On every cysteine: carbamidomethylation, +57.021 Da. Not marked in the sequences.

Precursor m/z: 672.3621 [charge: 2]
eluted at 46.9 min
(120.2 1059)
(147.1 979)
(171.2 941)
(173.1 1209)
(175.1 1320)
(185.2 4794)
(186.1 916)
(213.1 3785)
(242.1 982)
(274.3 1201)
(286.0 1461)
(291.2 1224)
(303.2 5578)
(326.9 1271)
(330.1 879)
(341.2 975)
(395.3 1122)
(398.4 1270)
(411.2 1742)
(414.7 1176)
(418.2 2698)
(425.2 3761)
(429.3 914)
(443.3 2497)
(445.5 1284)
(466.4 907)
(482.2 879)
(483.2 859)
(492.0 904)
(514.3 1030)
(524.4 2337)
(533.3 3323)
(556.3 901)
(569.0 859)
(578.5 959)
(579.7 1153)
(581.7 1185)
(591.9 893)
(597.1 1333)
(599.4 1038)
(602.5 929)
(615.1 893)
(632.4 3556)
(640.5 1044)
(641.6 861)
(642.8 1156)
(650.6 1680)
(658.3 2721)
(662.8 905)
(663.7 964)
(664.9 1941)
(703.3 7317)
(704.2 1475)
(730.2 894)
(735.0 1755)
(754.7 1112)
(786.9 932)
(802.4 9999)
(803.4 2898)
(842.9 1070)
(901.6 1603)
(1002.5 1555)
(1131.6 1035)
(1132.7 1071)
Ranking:
* IVETVVAVN(+0.98)DQR, firm
Mods: deamidation on N9 | Molecular formula: C57H98N16O21 | Theoretical neutral mass: 1342.7092 Da | Stretches of unproven order: I1-V2
Assigned peaks: 175.1 = y1+ | 185.2 = a2+ | 213.1 = b2+ | 303.2 = y2+ | 418.2 = y3+ | 425.2 = b4-H2O+ | 443.3 = b4+ | 514.3 = a5+ | 524.4 = b5-H2O+ | 533.3 = y4+ | 632.4 = y5+ | 703.3 = y6+ | 704.2 = y6+ 13C | 802.4 = y7+ | 803.4 = y7+ 13C | 901.6 = y8+ | 1002.5 = y9+ | 1131.6 = y10+

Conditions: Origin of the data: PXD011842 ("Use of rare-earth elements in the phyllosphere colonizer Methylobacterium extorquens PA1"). Derived from Methylorubrum extorquens PA1. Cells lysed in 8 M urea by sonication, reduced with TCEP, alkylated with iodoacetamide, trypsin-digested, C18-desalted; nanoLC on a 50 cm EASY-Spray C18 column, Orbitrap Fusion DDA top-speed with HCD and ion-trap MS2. Sample conditions: strain: PA1; material: bacterial cells. Protease: trypsin. Fragment spectra were generated by HCD and measured on Orbitrap Fusion. Fragment tolerance: 0.5 m/z.